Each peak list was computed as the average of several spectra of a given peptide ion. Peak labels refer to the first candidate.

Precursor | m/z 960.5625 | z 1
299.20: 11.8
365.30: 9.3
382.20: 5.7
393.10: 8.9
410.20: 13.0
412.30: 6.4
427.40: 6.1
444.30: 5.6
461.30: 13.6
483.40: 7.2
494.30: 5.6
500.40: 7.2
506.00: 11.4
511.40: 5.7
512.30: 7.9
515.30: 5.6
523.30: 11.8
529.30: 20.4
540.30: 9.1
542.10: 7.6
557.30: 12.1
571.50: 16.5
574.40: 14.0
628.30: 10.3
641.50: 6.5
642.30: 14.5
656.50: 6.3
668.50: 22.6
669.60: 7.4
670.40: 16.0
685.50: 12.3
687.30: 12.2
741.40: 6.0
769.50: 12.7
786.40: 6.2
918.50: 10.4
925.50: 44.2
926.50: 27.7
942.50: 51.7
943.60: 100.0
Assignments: 500.40 y4, 571.50 y5 +A, 685.50 y6 +N, 461.30 b4, 574.40 b5 +L, 668.50 y6-NH3, 942.50 precursor-H2O, 943.60 precursor-NH3, 669.60 y6-NH3+i
Best hit: FQNALLVR [near certain]
Mods: none
Theoretical neutral mass: 959.5553 Da
Intensity explained: 42%
Taxon: Homo sapiens

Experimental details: The sample was obtained from Homo sapiens. MS/MS fragmentation: CID. Fragments were measured at unit resolution, so match them within 0.5 m/z.